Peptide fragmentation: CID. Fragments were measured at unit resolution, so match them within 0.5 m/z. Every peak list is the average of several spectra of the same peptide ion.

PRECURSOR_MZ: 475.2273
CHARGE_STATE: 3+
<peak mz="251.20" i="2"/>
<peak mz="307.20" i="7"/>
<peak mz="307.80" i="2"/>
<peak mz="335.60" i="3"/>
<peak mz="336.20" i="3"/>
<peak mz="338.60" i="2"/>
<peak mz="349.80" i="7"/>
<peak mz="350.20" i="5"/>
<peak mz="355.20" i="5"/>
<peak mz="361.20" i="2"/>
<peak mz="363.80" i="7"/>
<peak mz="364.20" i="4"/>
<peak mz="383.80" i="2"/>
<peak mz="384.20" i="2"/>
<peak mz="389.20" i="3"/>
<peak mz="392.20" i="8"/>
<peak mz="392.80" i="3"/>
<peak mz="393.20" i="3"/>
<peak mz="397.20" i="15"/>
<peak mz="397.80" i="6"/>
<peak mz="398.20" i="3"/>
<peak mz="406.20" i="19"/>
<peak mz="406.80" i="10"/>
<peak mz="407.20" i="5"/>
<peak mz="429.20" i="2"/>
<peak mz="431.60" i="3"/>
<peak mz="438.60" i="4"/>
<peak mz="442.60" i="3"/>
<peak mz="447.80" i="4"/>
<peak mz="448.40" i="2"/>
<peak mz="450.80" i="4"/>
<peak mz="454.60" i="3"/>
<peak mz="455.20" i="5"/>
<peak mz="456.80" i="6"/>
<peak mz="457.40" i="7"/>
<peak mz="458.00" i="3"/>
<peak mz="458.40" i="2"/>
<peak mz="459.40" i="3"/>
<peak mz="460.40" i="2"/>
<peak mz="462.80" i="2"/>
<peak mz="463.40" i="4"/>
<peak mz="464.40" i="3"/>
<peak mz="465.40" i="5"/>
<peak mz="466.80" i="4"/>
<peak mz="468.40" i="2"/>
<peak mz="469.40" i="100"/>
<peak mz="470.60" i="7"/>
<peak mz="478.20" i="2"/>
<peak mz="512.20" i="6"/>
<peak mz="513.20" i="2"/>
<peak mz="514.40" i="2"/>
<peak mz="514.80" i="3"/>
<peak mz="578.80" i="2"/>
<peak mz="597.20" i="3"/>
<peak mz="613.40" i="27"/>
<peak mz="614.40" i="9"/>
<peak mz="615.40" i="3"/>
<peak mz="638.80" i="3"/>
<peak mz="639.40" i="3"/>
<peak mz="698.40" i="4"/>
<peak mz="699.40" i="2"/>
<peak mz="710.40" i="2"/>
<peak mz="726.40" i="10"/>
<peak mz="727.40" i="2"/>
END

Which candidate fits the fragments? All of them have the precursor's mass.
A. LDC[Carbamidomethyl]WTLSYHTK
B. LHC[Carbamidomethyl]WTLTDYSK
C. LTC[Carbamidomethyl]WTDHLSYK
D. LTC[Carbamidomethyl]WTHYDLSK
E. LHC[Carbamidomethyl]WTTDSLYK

LHC[Carbamidomethyl]WTLTDYSK, listed as B. Number of matched b and y ions: 2 for A, 14 for B, 4 for C, 1 for D and 8 for E.

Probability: 99%
Ions assigned:
b2	251.20
y3	397.20
b6++	406.20
parent-H2O+++	469.40
y4	512.20
y4 M+1	513.20
b4	597.20
y5	613.40
y5 M+1	614.40
b5	698.40
b5 M+1	699.40
y6	726.40
y6 M+1	727.40